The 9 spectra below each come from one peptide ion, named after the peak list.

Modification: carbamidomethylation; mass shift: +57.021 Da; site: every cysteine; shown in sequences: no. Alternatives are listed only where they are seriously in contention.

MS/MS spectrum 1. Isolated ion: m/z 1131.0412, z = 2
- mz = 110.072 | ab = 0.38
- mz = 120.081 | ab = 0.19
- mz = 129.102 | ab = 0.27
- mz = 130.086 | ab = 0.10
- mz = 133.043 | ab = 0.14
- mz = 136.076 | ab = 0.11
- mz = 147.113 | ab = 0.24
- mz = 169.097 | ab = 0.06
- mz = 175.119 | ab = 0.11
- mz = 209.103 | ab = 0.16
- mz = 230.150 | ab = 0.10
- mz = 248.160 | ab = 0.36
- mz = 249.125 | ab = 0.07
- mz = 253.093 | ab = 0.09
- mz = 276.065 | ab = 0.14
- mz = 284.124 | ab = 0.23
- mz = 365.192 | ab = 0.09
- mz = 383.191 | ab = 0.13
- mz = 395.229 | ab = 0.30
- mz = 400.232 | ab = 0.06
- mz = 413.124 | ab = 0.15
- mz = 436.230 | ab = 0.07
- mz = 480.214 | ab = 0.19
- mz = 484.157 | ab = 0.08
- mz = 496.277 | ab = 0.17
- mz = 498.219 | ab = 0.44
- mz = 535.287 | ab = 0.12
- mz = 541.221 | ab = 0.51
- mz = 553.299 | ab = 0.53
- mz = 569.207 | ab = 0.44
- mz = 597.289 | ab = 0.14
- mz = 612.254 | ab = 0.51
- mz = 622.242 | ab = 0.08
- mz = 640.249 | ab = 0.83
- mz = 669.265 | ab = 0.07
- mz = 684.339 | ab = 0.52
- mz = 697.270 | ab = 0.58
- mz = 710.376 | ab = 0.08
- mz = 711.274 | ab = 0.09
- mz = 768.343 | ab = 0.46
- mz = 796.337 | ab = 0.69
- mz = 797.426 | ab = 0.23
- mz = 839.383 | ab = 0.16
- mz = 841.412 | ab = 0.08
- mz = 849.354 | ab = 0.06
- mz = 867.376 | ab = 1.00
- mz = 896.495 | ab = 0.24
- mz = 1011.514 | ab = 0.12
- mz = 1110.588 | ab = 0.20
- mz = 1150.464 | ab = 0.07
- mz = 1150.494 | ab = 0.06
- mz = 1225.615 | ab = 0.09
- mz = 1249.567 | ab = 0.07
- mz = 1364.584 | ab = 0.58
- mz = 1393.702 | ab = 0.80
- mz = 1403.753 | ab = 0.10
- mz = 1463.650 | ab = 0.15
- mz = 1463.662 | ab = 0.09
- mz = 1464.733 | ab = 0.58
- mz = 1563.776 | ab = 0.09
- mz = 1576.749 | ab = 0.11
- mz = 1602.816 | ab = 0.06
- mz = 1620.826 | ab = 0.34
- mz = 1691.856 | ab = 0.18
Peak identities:
mz,ion
147.11,y1 +K
248.16,y2 +T
395.23,y3 +F
496.28,y4 +T
553.30,y5 +G
684.34,y6 +M
797.43,y7 +L
896.50,y8 +V
1011.51,y9 +D
1110.59,y10 +V
1225.62,y11 +D
1393.70,y13 +PA
1464.73,y14 +A
1620.83,y16 +GV
1691.86,y17 +A
569.21,b5
640.25,b6 +A
697.27,b7 +G
796.34,b8 +V
867.38,b9 +A
1150.49,b12 +PAD
1249.57,b13 +V
1364.58,b14 +D
1463.66,b15 +V
1576.75,b16 +L
130.09,y1-NH3
230.15,y2-H2O
535.29,y5-H2O
1602.82,y16-H2O
622.24,b6-H2O
849.35,b9-H2O
129.10,a2
541.22,a5
612.25,a6
768.34,a8
839.38,a9
169.10,int. AP
209.10,int. HA
249.13,int. TF
253.09,int. DH
276.07,int. CD
284.12,int. PAD
365.19,int. HAGV
383.19,int. PADV
413.12,int. CDH
484.16,int. CDHA
498.22,int. PADVD
597.29,int. PADVDV
110.07,H immonium
120.08,F immonium
133.04,C(cam) immonium
Top candidate: GVCDHAGVAPADVDVLMGTFTK as its M+1 isotope, probability 99%

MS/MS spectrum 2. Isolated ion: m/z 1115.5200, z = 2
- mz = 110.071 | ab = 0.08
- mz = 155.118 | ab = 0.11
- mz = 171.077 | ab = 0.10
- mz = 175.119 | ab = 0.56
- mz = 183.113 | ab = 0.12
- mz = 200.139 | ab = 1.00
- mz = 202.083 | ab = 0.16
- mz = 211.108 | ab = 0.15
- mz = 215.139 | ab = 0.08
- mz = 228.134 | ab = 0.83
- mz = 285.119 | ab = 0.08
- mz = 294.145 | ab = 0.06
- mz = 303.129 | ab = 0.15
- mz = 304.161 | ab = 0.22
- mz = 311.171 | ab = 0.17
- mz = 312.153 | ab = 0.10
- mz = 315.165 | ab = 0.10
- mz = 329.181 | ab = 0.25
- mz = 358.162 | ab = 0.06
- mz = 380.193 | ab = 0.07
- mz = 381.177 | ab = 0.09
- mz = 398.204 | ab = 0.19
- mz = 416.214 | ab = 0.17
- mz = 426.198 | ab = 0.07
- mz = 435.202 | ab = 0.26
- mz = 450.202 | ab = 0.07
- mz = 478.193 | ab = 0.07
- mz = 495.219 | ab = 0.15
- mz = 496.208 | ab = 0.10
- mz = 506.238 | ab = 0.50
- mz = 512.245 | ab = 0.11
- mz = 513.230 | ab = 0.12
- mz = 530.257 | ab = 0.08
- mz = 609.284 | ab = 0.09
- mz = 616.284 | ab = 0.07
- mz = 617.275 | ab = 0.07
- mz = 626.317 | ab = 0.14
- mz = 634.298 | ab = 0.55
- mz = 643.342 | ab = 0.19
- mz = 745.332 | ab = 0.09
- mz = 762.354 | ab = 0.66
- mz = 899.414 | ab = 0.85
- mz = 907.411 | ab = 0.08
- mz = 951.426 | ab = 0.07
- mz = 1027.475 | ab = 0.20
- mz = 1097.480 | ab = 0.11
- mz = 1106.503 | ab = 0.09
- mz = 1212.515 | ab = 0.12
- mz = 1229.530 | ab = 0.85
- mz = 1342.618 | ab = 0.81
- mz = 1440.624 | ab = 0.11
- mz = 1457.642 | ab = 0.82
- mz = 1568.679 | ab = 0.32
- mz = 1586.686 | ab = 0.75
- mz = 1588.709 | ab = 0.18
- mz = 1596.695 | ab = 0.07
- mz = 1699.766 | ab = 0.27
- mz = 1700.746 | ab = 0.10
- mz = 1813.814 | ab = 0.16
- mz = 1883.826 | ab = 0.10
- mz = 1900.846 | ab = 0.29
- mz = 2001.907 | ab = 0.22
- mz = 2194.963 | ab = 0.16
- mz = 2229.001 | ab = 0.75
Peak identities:
mz,ion
175.12,y1 +R
304.16,y2 +E
435.20,y3 +M
506.24,y4 +A
634.30,y5 +Q
762.35,y6 +Q
899.41,y7 +H
1027.48,y8 +Q
1229.53,y10 +DS
1342.62,y11 +L
1457.64,y12 +D
1586.69,y13 +E
1699.77,y14 +L
1813.81,y15 +N
907.41,y15(2+)
1900.85,y16 +S
2001.91,y17 +T
228.13,b2 +NL
329.18,b3 +T
416.21,b4 +S
530.26,b5 +N
643.34,b6 +L
616.28,y5-H2O
617.28,y5-NH3
745.33,y6-NH3
1097.48,y9-NH3
1212.52,y10-NH3
1440.62,y12-NH3
1568.68,y13-H2O
1883.83,y16-NH3
211.11,b2-NH3
311.17,b3-H2O
312.15,b3-NH3
398.20,b4-H2O
512.25,b5-H2O
513.23,b5-NH3
626.32,b6-NH3
200.14,a2
1106.50,precursor-NH3(2+)
202.08,int. SN
215.14,int. LT
285.12,int. TSN-H2O
303.13,int. TSN
315.17,int. SNL
358.16,int. LED
110.07,H immonium
Top candidate: NLTSNLEDLDSQHQQAMER as its M+1 isotope, probability 99%

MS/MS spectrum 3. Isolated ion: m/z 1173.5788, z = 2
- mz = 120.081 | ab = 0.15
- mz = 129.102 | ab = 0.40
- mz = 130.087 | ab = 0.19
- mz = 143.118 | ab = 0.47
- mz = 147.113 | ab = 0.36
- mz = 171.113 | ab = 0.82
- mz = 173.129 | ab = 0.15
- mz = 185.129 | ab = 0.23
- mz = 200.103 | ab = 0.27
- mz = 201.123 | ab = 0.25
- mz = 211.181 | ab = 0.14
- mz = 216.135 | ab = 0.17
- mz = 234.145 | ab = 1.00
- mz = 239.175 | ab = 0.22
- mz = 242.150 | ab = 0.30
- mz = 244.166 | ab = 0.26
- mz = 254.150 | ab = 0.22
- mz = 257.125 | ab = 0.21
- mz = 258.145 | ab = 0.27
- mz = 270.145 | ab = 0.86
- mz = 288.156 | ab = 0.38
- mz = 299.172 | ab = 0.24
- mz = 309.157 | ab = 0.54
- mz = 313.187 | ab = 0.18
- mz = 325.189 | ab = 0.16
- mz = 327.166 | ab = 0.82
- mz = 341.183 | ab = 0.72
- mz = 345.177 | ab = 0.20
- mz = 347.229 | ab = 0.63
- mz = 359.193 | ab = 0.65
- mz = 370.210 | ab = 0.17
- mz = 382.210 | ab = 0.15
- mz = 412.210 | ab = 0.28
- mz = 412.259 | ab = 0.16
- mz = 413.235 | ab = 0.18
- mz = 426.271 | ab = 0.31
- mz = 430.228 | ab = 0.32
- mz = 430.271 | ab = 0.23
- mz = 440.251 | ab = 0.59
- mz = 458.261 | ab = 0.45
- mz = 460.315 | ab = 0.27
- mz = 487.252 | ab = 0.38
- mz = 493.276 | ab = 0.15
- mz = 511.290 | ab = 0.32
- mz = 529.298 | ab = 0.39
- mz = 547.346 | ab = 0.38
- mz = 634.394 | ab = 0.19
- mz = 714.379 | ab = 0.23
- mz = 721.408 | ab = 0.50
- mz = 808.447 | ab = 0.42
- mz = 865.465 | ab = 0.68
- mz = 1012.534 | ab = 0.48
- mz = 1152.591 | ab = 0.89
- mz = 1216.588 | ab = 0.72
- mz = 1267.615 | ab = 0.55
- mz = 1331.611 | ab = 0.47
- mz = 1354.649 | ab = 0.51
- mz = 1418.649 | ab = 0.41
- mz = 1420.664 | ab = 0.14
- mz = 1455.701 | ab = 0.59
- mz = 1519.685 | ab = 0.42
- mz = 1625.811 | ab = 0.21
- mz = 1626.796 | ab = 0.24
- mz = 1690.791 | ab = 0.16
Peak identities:
mz,ion
147.11,y1 +K
234.15,y2 +S
347.23,y3 +L
460.32,y4 +L
547.35,y5 +S
721.41,y7 +SS
808.45,y8 +S
865.47,y9 +G
1012.53,y10 +F
1216.59,y12 +GM(ox)
1331.61,y13 +N(deam)
1418.65,y14 +S
1519.69,y15 +T
171.11,b2 +AV
258.15,b3 +S
345.18,b4 +S
458.26,b5 +L
529.30,b6 +A
714.38,b8 +QG
129.10,y1-H2O
130.09,y1-NH3
216.14,y2-H2O
1152.59,y12-CH4SO
1267.62,y13-CH4SO
1354.65,y14-CH4SO
1455.70,y15-CH4SO
1625.81,y17-CH4SO
327.17,b4-H2O
440.25,b5-H2O
511.29,b6-H2O
143.12,a2
173.13,int. SL-CO
185.13,int. LA
200.10,int. AQ
201.12,int. SL
257.13,int. AQG
270.15,int. SSL-H2O
288.16,int. SSL
299.17,int. QGL
313.19,int. LAQ
359.19,int. SSLA
370.21,int. LAQG
120.08,F immonium
Top candidate: AVSSLAQGLTSN(deam)GM(ox)FGSSSSLLSK, probability 99%

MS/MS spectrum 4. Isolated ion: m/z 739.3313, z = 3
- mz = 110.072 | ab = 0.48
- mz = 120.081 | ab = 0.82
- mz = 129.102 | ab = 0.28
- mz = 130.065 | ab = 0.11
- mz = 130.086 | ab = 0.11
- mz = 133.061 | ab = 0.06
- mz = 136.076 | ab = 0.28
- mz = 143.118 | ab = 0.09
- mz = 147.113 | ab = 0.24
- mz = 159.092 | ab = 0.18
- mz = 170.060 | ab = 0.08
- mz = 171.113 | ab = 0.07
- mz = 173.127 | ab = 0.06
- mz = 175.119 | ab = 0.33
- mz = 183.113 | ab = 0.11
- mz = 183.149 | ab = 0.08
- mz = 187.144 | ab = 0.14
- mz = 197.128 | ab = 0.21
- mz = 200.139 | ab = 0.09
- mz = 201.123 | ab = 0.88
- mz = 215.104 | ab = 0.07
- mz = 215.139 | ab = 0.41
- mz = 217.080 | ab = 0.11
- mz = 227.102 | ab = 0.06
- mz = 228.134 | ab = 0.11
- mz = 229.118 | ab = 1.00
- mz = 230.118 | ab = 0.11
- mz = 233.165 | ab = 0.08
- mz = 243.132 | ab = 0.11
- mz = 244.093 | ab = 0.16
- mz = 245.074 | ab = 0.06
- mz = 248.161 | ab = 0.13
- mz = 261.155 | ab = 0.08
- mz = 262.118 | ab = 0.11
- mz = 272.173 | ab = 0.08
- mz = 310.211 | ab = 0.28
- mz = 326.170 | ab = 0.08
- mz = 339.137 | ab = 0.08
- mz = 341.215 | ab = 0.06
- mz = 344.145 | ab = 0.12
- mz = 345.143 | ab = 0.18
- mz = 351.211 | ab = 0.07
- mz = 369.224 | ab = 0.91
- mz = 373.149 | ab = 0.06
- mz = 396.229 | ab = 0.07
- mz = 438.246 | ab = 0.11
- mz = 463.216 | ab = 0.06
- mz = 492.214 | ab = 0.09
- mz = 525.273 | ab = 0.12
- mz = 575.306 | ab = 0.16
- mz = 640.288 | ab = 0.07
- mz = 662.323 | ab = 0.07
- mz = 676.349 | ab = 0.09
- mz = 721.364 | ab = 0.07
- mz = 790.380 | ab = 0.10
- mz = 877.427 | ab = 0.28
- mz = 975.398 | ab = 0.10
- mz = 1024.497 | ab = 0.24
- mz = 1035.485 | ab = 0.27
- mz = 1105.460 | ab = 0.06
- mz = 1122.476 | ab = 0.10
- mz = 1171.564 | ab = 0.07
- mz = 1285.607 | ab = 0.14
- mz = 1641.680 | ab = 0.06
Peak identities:
mz,ion
175.12,y1 +R
272.17,y2 +P
369.22,y3 +P
975.40,y8
1122.48,y9 +F
229.12,b2 +VE
438.25,y4-H3PO4
575.31,y5-H3PO4
676.35,y6-H3PO4
877.43,y8-H3PO4
1024.50,y9-H3PO4
1105.46,y9-NH3
1171.56,y10-H3PO4
1285.61,y11-H3PO4
1641.68,y13-NH3
201.12,a2
187.14,int. IT-CO
197.13,int. IT-H2O
215.14,int. IT
217.08,int. TD
243.13,int. EI
244.09,int. DQ
262.12,int. FN
345.14,int. TDQ
110.07,H immonium
120.08,F immonium
Top candidate: VEITDQFNFFSNTHS(ph)PPR, probability 98%

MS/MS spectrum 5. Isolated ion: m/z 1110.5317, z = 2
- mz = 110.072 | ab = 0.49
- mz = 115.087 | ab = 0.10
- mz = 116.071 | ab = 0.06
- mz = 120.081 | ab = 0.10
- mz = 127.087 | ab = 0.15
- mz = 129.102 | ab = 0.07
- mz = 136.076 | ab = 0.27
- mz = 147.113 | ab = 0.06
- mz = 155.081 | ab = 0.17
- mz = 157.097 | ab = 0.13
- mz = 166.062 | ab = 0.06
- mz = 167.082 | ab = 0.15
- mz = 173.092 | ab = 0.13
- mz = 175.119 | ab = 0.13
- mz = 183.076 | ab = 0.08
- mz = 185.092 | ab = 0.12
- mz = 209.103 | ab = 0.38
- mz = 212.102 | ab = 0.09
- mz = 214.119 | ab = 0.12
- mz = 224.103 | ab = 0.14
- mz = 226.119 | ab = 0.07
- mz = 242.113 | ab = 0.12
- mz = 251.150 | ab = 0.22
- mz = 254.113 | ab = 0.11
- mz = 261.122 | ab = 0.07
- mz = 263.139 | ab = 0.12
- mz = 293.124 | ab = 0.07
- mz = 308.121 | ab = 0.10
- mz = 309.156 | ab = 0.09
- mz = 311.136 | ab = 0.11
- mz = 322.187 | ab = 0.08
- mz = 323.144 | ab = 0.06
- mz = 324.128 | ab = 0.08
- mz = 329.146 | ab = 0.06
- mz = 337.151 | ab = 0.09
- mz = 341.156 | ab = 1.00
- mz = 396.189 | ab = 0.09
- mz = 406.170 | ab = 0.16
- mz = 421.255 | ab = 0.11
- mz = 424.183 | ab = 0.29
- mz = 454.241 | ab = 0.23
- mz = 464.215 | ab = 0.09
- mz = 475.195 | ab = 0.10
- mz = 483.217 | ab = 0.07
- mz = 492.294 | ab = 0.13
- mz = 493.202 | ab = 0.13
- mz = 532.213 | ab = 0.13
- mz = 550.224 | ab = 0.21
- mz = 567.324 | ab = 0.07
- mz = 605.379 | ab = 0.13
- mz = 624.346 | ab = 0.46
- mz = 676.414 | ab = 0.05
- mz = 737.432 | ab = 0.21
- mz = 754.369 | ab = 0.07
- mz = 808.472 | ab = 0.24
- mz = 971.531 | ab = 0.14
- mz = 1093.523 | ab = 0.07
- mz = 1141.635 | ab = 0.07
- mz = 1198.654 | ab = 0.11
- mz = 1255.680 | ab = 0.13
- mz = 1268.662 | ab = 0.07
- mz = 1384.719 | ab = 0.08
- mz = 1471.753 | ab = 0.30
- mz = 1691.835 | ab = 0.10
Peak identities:
mz,ion
341.16,y3 +HAN
454.24,y4 +I
567.32,y5 +L
624.35,y6 +G
737.43,y7 +L
808.47,y8 +A
971.53,y9 +Y
1141.64,y11 +GL
1198.65,y12 +G
1255.68,y13 +G
1384.72,y14 +E
1471.75,y15 +S
1691.84,y17 +GY
323.14,y3-H2O
324.13,y3-NH3
183.08,b2-H2O
337.15,b4-H2O
424.18,b5-H2O
173.09,a2
127.09,int. GP-CO
155.08,int. GP
157.10,int. PS-CO
167.08,int. PS-H2O
185.09,int. PS
209.10,int. HA
224.10,int. GPS-H2O
226.12,int. AGP
242.11,int. GPS
251.15,int. IH
322.19,int. IHA
329.15,int. GPSS
421.26,int. GLIH
110.07,H immonium
136.08,Y immonium
Top candidate: EAGPSSGYSEGGGLYALGLIHAN, probability 99%

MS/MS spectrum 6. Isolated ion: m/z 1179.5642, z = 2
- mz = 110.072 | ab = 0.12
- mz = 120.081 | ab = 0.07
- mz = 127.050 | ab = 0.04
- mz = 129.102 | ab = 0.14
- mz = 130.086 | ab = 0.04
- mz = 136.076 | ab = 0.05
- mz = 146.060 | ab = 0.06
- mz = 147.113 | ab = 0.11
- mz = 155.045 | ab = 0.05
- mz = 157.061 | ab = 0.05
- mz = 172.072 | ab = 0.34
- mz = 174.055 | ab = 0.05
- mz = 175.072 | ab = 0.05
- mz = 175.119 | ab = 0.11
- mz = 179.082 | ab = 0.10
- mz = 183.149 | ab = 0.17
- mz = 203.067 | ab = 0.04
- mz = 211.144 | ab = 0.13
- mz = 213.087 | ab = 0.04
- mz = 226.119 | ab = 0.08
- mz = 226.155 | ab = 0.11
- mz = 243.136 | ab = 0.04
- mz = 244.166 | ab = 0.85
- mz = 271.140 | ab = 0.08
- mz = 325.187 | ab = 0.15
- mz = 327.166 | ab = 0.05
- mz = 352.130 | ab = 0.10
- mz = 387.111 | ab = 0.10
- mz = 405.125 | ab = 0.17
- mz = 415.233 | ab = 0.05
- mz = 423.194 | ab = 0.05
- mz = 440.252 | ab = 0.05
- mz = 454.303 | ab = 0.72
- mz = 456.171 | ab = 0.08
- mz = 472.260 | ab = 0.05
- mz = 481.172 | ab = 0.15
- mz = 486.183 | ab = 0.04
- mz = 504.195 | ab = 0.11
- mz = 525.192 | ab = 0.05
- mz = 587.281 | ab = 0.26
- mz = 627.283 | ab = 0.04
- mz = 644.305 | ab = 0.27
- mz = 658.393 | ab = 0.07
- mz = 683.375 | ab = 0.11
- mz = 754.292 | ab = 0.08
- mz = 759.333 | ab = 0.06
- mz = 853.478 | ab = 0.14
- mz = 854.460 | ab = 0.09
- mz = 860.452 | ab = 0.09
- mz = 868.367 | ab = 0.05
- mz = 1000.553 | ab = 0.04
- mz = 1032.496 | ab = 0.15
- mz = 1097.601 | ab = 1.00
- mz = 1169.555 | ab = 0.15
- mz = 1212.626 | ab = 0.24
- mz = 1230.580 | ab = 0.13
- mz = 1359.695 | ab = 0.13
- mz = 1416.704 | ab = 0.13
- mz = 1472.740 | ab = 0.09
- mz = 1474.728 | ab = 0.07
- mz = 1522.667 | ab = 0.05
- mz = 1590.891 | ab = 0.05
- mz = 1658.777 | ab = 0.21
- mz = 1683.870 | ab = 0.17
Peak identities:
mz,ion
147.11,y1 +K
244.17,y2 +P
454.30,y4 +PL
683.38,y6 +ND
853.48,y8 +GL
1000.55,y9 +F
1097.60,y10 +P
1212.63,y11 +D
1359.70,y12 +F
1683.87,y15 +PLN
172.07,b2 +GN
271.14,b3 +V
129.10,y1-H2O
130.09,y1-NH3
226.16,y2-H2O
155.05,b2-NH3
456.17,b5-NH3
868.37,b9-NH3
157.06,int. SS-H2O
175.07,int. SS
183.15,int. PL-CO
203.07,int. N(deam)S
211.14,int. PL
213.09,int. DP
325.19,int. PLN
405.13,int. N(deam)SSD
415.23,int. PFGL
587.28,int. PLNFD
644.31,int. PFGLND
120.08,F immonium
Top candidate: GNVN(deam)SSDPLNFDPFGLNDPLPK, probability 90%

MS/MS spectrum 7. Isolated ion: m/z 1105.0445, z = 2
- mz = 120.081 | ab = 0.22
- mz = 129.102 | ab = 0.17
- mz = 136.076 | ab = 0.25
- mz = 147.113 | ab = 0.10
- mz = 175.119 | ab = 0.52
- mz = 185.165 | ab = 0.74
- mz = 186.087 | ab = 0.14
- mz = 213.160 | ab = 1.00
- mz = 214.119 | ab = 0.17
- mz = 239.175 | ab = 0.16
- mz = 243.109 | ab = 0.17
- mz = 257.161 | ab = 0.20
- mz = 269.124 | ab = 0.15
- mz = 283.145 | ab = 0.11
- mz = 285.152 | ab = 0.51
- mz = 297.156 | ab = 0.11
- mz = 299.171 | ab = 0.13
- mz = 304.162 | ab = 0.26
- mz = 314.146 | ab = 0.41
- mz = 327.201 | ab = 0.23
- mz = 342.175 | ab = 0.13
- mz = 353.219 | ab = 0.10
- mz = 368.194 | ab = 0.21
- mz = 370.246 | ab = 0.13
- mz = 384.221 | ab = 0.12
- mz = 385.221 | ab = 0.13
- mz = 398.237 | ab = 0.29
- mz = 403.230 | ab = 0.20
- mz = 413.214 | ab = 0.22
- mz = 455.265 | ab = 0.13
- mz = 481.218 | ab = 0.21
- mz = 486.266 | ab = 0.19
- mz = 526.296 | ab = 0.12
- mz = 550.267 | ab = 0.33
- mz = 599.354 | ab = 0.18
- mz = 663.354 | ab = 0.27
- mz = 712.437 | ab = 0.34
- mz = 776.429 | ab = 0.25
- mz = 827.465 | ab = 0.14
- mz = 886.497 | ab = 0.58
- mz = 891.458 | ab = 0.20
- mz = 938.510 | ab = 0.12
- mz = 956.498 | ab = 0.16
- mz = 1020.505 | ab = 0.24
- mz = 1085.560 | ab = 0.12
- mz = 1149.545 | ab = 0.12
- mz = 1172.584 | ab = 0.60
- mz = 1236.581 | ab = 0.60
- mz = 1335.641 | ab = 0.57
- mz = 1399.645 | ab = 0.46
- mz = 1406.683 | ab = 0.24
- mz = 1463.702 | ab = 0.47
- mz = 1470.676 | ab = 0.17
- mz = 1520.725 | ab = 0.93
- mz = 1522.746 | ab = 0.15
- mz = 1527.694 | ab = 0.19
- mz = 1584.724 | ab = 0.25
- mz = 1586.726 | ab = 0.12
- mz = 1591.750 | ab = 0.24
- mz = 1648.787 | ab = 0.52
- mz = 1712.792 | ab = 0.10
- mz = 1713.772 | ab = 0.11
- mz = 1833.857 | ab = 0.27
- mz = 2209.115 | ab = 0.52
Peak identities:
mz,ion
175.12,y1 +R
304.16,y2 +E
403.23,y3 +V
550.27,y4 +M(ox)
663.35,y5 +I
776.43,y6 +I
891.46,y7 +D
1020.51,y8 +E
1149.55,y9 +E
1236.58,y10 +S
1399.65,y11 +Y
1470.68,y12 +A
1527.69,y13 +G
1584.72,y14 +G
1712.79,y16 +GA
213.16,b2 +IV
385.22,y3-H2O
486.27,y4-CH4SO
599.35,y5-CH4SO
712.44,y6-CH4SO
827.47,y7-CH4SO
1172.58,y10-CH4SO
1335.64,y11-CH4SO
1406.68,y12-CH4SO
1463.70,y13-CH4SO
1520.73,y14-CH4SO
1648.79,y16-CH4SO
1833.86,y19-CH4SO
185.17,a2
186.09,int. GGA
214.12,int. VGG
243.11,int. GGAG
136.08,Y immonium
Top candidate: IVVGGAGAGGAYSEEDIIM(ox)VER, probability 99%

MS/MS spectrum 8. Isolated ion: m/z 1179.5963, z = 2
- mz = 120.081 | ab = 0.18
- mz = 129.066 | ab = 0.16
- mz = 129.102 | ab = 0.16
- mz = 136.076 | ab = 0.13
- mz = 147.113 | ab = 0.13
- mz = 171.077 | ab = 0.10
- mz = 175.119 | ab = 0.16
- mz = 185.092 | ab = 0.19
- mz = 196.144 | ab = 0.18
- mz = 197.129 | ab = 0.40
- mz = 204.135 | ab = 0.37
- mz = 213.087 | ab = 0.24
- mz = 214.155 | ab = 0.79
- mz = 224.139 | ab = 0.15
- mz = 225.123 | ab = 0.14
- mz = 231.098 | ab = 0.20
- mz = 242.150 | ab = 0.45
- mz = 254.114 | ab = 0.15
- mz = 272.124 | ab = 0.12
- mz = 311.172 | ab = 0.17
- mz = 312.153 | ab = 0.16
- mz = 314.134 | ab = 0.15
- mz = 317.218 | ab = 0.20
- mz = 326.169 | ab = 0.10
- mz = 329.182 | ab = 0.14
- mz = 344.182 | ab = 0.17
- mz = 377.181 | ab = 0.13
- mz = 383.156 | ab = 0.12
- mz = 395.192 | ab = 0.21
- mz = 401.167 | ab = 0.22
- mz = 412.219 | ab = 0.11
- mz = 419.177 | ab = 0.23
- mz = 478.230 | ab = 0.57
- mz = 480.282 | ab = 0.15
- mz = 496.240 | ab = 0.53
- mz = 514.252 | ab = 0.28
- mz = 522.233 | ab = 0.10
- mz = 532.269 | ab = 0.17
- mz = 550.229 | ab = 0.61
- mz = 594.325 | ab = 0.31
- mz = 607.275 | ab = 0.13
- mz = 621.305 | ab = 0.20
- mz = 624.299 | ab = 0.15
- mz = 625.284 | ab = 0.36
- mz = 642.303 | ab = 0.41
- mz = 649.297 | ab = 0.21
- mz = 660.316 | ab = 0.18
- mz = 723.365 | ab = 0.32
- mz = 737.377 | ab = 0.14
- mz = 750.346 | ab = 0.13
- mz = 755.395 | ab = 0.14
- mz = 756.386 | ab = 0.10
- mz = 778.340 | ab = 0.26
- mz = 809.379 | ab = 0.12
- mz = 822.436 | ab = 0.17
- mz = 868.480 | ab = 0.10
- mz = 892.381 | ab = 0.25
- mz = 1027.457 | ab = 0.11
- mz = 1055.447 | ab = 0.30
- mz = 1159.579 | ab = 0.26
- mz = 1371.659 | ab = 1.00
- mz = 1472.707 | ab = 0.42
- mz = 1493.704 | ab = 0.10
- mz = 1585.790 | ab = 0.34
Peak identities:
mz,ion
147.11,y1 +K
204.14,y2 +G
317.22,y3 +I
480.28,y4 +Y
594.33,y5 +N
723.37,y6 +E
822.44,y7 +V
1159.58,y9 +FW(kyn)
1371.66,y11 +PD
1472.71,y12 +T
1585.79,y13 +L
242.15,b2 +QI
329.18,b3 +S
660.32,b6 +TTE
129.10,y1-H2O
224.14,b2-H2O
225.12,b2-NH3
311.17,b3-H2O
312.15,b3-NH3
412.22,b4-H2O
514.25,b5-NH3
755.40,b7-H2O
868.48,b8-H2O
214.16,a2
185.09,int. PD-CO
213.09,int. PD
231.10,int. TE
314.13,int. TPD
326.17,int. TEI-H2O
344.18,int. TEI
419.18,int. STTE
550.23,int. PDFW(kyn)
649.30,int. PDFW(kyn)V
778.34,int. PDFW(kyn)VE
120.08,F immonium
136.08,Y immonium
Top candidate: QISTTEILTPDFW(kyn)VENYIGK, probability 90%

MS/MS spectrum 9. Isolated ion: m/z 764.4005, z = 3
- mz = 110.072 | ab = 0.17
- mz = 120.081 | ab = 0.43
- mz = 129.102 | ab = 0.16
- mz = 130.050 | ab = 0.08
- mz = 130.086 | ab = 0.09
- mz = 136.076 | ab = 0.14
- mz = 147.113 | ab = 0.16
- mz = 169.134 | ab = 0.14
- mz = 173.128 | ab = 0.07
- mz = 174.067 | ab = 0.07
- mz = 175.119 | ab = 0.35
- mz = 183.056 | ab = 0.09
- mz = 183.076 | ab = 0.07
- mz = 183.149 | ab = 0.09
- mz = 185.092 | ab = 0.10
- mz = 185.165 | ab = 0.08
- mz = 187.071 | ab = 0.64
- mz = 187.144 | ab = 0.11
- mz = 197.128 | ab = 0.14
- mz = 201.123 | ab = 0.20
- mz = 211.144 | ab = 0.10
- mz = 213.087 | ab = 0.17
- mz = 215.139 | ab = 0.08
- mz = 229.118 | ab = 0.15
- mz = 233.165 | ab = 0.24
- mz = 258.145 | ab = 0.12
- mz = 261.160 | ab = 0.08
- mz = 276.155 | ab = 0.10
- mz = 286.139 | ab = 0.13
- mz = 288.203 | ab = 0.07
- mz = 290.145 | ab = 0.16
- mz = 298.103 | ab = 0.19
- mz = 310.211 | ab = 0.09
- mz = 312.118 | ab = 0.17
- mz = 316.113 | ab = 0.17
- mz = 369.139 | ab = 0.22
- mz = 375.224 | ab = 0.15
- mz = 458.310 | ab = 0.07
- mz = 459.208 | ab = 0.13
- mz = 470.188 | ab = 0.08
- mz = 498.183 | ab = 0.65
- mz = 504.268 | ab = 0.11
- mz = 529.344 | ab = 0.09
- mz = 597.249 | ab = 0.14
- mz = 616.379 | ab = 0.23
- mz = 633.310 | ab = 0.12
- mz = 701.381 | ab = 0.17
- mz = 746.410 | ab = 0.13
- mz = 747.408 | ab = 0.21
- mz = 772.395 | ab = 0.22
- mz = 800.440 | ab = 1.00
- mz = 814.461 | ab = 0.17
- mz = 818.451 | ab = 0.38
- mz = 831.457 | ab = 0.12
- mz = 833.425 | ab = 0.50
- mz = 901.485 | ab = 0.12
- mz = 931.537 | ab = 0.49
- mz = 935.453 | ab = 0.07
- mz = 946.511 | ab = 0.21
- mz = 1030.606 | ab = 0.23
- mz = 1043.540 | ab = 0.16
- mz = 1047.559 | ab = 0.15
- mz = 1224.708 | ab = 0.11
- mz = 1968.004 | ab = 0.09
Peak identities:
mz,ion
147.11,y1 +K
276.16,y2 +E
375.22,y3 +V
504.27,y4 +E
633.31,y5 +E
833.43,y7 +SL
946.51,y8 +I
1047.56,y9 +T
261.16,b2 +FI
701.38,b5 +W(kyn)HL
814.46,b6 +L
129.10,y1-H2O
130.09,y1-NH3
258.15,y2-H2O
233.17,a2
459.21,int. SLEE
110.07,H immonium
120.08,F immonium
Top candidate: FIW(kyn)HLLTSNQTISLEEVEK, probability 85%

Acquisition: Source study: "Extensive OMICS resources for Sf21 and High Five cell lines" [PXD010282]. Organisms in this study: Spodoptera frugiperda and Trichoplusia ni. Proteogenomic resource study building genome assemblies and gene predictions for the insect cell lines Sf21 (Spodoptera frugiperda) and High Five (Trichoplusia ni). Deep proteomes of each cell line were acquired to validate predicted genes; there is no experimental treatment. The digest was prepared with trypsin. Fragments with a clear isotope pattern were recalculated as singly charged ions.